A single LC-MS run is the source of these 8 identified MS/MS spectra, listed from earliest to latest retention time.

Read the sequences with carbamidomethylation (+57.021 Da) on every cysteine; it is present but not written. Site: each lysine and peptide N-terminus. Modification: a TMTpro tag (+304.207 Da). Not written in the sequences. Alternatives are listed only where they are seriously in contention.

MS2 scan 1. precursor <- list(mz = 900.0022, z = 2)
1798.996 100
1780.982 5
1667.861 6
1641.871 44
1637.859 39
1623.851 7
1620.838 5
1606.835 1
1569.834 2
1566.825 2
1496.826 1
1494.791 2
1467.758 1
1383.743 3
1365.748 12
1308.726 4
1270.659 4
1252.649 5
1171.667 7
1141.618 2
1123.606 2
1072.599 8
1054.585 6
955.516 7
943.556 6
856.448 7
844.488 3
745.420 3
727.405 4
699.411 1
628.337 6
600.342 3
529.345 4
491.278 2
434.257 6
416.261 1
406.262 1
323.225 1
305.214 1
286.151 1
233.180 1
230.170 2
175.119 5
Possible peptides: {"EGHVEVVSELLQR": "99%"}
Interpreted peaks:
  175.119 y_1
  286.151 y_2-NH3
  305.214 whole tag
  406.262 a_1
  416.261 y_3
  434.257 b_1
  491.278 b_2
  529.345 y_4
  600.342 a_3
  628.337 b_3
  699.411 a_4
  727.405 b_4
  745.420 y_6
  844.488 y_7
  856.448 b_5
  943.556 y_8
  955.516 b_6
  1054.585 b_7
  1072.599 y_9
  1123.606 b_8-H2O
  1141.618 b_8
  1171.667 y_10
  1252.649 b_9-H2O
  1270.659 b_9
  1308.726 y_11
  1365.748 y_12
  1383.743 b_10
  1496.826 b_11
  1798.996 precursor

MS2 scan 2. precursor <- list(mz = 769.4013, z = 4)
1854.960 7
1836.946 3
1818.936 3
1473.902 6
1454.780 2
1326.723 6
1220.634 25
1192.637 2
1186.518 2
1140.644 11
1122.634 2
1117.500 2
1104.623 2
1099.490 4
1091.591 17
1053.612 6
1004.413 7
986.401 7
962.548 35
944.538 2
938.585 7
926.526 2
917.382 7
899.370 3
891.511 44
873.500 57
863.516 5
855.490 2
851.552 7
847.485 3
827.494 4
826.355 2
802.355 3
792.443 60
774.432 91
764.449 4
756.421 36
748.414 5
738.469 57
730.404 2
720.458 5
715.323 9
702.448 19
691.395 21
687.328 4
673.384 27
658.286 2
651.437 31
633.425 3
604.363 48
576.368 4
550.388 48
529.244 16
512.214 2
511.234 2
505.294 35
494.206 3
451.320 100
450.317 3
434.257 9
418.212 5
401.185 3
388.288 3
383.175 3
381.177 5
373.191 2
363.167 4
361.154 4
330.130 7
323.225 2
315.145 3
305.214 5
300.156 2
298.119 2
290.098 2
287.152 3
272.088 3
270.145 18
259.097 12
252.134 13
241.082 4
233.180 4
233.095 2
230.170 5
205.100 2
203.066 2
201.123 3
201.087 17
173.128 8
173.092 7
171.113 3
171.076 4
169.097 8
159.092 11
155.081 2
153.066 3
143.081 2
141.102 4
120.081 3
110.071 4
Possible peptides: {"EAVSTVAEEPATMQWSDSLSTVK": "99%"}
Interpreted peaks:
  141.102 internal PA-CO
  155.081 internal AT-H2O
  159.092 imm W
  169.097 internal PA
  171.113 internal AV
  173.092 internal AT
  173.128 internal TV-CO
  201.087 internal AE
  201.123 internal TV
  203.066 internal SD
  205.100 internal TM-CO
  233.095 internal TM
  252.134 internal PAT-H2O
  270.145 internal PAT
  272.088 internal SDS-H2O
  287.152 internal QW-CO
  290.098 internal SDS
  300.156 internal VAE
  305.214 whole tag
  315.145 internal QW
  330.130 internal AEE
  361.154 internal TMQ
  401.185 internal PATM
  434.257 b_1
  451.320 y_1
  505.294 b_2
  529.244 internal PATMQ
  550.388 y_2
  576.368 a_3
  604.363 b_3
  633.425 y_3-H2O
  651.437 y_3
  673.384 b_4-H2O
  691.395 b_4
  715.323 internal PATMQW
  720.458 y_4-H2O
  738.469 y_4
  764.449 a_5
  774.432 b_5-H2O
  792.443 b_5
  851.552 y_5
  863.516 a_6
  873.500 b_6-H2O
  891.511 b_6
  938.585 y_6
  944.538 b_7-H2O
  962.548 b_7
  1053.612 y_7
  1091.591 b_8
  1122.634 y_8-H2O
  1140.644 y_8
  1192.637 a_9
  1220.634 b_9
  1326.723 y_9
  1454.780 y_10
  1836.946 y_14-H2O
  1854.960 y_14

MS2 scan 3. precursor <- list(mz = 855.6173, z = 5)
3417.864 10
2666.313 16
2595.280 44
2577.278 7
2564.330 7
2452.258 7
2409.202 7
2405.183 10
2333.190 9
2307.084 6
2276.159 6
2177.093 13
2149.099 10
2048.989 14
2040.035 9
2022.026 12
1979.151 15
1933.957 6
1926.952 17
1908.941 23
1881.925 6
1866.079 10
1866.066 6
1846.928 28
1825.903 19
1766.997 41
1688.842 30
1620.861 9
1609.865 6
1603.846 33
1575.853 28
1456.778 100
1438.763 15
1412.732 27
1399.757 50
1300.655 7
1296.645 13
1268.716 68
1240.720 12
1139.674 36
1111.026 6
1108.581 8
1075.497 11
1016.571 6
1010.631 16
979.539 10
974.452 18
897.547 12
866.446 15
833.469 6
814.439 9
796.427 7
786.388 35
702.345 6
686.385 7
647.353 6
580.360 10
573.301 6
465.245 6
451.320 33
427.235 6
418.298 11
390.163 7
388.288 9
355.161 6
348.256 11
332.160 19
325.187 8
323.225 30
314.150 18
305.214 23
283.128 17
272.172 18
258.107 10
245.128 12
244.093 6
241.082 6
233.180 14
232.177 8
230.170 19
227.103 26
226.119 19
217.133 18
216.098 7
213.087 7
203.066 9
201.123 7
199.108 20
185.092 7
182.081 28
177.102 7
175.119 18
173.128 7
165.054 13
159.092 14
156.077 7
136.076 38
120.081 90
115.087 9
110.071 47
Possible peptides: {"ERPEISPPSDFEHTIHVGFDAVTGEFTGMPEQWAR": "90%"}
Interpreted peaks:
  110.071 imm H
  120.081 imm F
  159.092 imm W
  175.119 y_1
  305.214 whole tag
  355.161 internal PEQ
  786.388 y_6
  974.452 y_8
  1016.571 b_6
  1075.497 y_9
  1412.732 b_10
  1688.842 b_12
  1825.903 b_13
  1908.941 b_14-H2O
  1926.952 b_14
  2022.026 b_15-H2O
  2040.035 b_15
  2149.099 a_16
  2177.093 b_16
  2276.159 b_17
  2333.190 b_18
  2577.278 b_20-H2O
  2595.280 b_20
  2666.313 b_21

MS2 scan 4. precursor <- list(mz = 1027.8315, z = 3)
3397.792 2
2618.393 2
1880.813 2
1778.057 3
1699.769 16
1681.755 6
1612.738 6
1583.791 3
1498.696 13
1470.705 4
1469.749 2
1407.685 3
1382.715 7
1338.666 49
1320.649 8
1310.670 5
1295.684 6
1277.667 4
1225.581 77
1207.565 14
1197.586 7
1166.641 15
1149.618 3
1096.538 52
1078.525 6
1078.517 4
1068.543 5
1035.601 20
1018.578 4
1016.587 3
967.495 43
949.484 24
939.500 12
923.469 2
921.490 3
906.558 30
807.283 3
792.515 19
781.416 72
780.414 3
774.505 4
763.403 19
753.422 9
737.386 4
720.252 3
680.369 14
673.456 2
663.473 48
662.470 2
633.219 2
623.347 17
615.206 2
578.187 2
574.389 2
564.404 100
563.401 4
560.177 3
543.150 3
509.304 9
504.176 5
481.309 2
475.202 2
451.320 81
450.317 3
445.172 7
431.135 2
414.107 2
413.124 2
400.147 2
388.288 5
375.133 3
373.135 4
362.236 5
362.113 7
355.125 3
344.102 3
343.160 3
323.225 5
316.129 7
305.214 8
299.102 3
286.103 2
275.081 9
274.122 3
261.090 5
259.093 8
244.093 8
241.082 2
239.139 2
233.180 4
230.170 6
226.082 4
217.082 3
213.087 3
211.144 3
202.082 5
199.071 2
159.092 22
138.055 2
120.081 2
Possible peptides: {"GFNGTWEELCNSSEMENEVLK": "99%"}
Interpreted peaks:
  120.081 imm F
  159.092 imm W
  199.071 internal SE-H2O
  202.082 internal NS
  217.082 internal SE
  226.082 internal EN-H2O
  241.082 internal EE-H2O
  244.093 internal EN
  259.093 internal EE
  261.090 internal EM
  274.122 internal LC
  275.081 internal CN
  305.214 whole tag
  316.129 internal WE
  343.160 internal NEV
  344.102 internal CNS-H2O
  355.125 internal ENE-H2O
  362.113 internal CNS
  362.236 b_1
  373.135 internal ENE
  375.133 internal MEN
  445.172 internal WEE
  451.320 y_1
  481.309 a_2
  504.176 internal EMEN
  509.304 b_2
  564.404 y_2
  623.347 b_3
  663.473 y_3
  680.369 b_4
  753.422 a_5
  763.403 b_5-H2O
  774.505 y_4-H2O
  781.416 b_5
  792.515 y_4
  906.558 y_5
  939.500 a_6
  949.484 b_6-H2O
  967.495 b_6
  1018.578 y_6-NH3
  1035.601 y_6
  1068.543 a_7
  1078.525 b_7-H2O
  1096.538 b_7
  1149.618 y_7-NH3
  1166.641 y_7
  1197.586 a_8
  1207.565 b_8-H2O
  1225.581 b_8
  1277.667 y_8-H2O
  1295.684 y_8
  1310.670 a_9
  1320.649 b_9-H2O
  1338.666 b_9
  1382.715 y_9
  1469.749 y_10
  1470.705 a_10
  1498.696 b_10
  1583.791 y_11
  1612.738 b_11
  1681.755 b_12-H2O
  1699.769 b_12

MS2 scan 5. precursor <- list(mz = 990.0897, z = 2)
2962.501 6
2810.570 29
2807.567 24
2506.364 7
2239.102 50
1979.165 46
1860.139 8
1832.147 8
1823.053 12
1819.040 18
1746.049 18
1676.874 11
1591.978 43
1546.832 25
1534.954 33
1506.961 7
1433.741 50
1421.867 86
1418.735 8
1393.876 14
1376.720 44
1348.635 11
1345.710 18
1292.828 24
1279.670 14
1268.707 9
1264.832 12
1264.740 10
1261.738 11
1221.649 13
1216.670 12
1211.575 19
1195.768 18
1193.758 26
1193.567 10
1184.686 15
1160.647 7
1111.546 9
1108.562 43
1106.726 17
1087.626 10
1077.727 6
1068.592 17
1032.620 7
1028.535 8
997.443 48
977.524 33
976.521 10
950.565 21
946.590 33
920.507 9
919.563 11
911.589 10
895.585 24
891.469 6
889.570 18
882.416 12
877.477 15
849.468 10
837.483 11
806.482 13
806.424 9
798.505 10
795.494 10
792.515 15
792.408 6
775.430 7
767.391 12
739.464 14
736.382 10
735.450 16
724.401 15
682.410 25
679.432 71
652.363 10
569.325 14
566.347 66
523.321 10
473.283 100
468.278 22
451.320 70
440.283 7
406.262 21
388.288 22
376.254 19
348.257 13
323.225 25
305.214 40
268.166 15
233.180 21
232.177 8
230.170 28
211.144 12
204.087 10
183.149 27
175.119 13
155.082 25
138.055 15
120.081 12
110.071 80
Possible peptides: {"TYLLGTDLSIFK": "90%"}
Interpreted peaks:
  120.081 imm F
  305.214 whole tag
  406.262 b_1
  451.320 y_1
  569.325 b_2
  682.410 b_3
  795.494 b_4
  798.505 y_4
  911.589 y_5
  1068.592 b_7
  1184.686 y_8
  1268.707 b_9
  1979.165 precursor

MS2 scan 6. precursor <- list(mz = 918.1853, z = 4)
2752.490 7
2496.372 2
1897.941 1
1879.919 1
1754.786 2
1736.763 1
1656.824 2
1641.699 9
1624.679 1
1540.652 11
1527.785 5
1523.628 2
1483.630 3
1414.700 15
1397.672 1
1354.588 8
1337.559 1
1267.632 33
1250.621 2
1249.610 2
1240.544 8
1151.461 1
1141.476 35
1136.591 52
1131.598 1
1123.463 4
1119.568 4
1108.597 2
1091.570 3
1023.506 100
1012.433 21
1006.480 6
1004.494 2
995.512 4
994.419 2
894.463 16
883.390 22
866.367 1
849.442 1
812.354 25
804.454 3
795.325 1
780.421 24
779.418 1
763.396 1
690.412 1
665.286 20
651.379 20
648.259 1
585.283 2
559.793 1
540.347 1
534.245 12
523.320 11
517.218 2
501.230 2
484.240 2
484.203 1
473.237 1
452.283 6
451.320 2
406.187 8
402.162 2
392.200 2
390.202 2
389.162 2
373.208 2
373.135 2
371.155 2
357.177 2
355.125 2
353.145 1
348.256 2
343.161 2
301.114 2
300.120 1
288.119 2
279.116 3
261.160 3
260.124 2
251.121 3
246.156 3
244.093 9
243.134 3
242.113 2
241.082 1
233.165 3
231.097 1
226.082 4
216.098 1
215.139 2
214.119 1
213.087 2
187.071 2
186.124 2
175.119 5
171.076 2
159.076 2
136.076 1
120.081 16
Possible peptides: {"FAQENELMFLETSALTGENVEEAFMQCAR": "99%"}
Interpreted peaks:
  120.081 imm F
  159.076 internal SA
  175.119 y_1
  186.124 internal NV-CO
  187.071 internal GE
  213.087 internal ET-H2O
  214.119 internal NV
  215.139 internal LT
  216.098 internal EN-CO
  226.082 internal EN-H2O
  231.097 internal ET
  233.165 internal FL-CO
  242.113 internal TSA-H2O
  243.134 internal EL
  244.093 internal EN
  246.156 y_2
  251.121 internal MF-CO
  260.124 internal TSA
  261.160 internal FL
  279.116 internal MF
  288.119 internal TGE
  301.114 internal GEN
  343.161 internal ENV
  355.125 internal ENE-H2O
  357.177 internal NEL
  373.135 internal ENE
  373.208 internal TSAL
  389.162 y_3-NH3
  390.202 internal FLE
  392.200 internal LMF
  402.162 internal TGEN
  406.187 y_3
  452.283 b_1
  517.218 y_4-NH3
  523.320 b_2
  534.245 y_4
  648.259 y_5-NH3
  651.379 b_3
  665.286 y_5
  763.396 b_4-NH3
  780.421 b_4
  795.325 y_6-NH3
  812.354 y_6
  866.367 y_7-NH3
  883.390 y_7
  894.463 b_5
  994.419 y_8-H2O
  995.512 a_6
  1006.480 b_6-NH3
  1012.433 y_8
  1023.506 b_6
  1108.597 a_7
  1119.568 b_7-NH3
  1123.463 y_9-H2O
  1136.591 b_7
  1141.476 y_9
  1240.544 y_10
  1249.610 b_8-H2O
  1250.621 b_8-H2O isotope
  1267.632 b_8
  1337.559 y_11-NH3
  1354.588 y_11
  1397.672 b_9-NH3
  1414.700 b_9
  1483.630 y_12
  1523.628 y_13-NH3
  1527.785 b_10
  1540.652 y_13
  1624.679 y_14-NH3
  1641.699 y_14
  1656.824 b_11
  1736.763 y_15-H2O
  1754.786 y_15
  1897.941 b_14-H2O

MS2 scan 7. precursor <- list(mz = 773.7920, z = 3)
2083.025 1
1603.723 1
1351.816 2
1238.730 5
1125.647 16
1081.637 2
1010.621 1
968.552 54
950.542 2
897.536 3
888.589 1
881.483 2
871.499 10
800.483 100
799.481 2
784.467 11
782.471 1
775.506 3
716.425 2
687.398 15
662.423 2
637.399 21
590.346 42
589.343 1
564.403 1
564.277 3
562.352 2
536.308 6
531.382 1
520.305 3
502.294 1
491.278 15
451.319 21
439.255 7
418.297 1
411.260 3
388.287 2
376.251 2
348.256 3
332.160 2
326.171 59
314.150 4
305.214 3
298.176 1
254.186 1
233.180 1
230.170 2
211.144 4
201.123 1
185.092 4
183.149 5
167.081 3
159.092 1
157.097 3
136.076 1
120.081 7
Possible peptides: {"ADVPLPLDLLPSFWK": "99%"}
Interpreted peaks:
  120.081 imm F
  157.097 internal PS-CO
  159.092 imm W
  167.081 internal PS-H2O
  183.149 internal PL-CO
  185.092 internal PS
  211.144 internal PL
  298.176 internal LPS
  305.214 whole tag
  314.150 internal PSF-H2O
  326.171 internal PLD
  332.160 internal PSF
  348.256 a_1
  376.251 b_1
  411.260 internal LLPS
  439.255 internal LPLD
  451.319 y_1
  491.278 b_2
  536.308 internal PLPLD
  562.352 a_3
  590.346 b_3
  637.399 y_2
  687.398 b_4
  782.471 b_5-H2O
  784.467 y_3
  800.483 b_5
  871.499 y_4
  897.536 b_6
  950.542 y_5-H2O
  968.552 y_5
  1010.621 b_7
  1081.637 y_6
  1125.647 b_8
  1238.730 b_9
  1351.816 b_10

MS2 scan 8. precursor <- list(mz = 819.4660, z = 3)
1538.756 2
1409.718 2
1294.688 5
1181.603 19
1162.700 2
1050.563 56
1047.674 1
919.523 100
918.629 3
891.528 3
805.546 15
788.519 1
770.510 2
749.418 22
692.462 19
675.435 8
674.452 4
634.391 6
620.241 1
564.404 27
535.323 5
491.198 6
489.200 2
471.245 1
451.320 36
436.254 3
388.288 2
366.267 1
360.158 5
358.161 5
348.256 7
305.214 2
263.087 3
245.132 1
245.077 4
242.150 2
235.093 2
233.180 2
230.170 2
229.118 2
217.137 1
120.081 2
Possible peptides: {"MVVDAVMMLDELLQLK": "99%"}
Interpreted peaks:
  217.137 internal ML-CO
  229.118 internal LD
  235.093 internal MM-CO
  242.150 internal LQ
  245.077 internal DE
  245.132 internal ML
  263.087 internal MM
  305.214 whole tag
  358.161 internal LDE
  360.158 internal MLD
  436.254 b_1
  451.320 y_1
  471.245 internal LDEL
  489.200 internal MLDE
  491.198 internal MMLD
  535.323 b_2
  564.404 y_2
  634.391 b_3
  674.452 y_3-H2O
  675.435 y_3-NH3
  692.462 y_3
  749.418 b_4
  788.519 y_4-NH3
  805.546 y_4
  891.528 a_6
  918.629 y_5
  919.523 b_6
  1047.674 y_6
  1050.563 b_7
  1162.700 y_7
  1181.603 b_8
  1294.688 b_9
  1409.718 b_10
  1538.756 b_11

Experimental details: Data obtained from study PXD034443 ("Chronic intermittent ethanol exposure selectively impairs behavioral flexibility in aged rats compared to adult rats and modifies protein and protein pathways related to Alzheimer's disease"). The biological source of the sample is Rattus norvegicus. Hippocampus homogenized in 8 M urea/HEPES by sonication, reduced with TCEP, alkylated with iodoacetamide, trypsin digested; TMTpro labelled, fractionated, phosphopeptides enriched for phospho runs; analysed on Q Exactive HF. For digestion, trypsin was used. Tandem mass spectra were obtained on Q Exactive HF.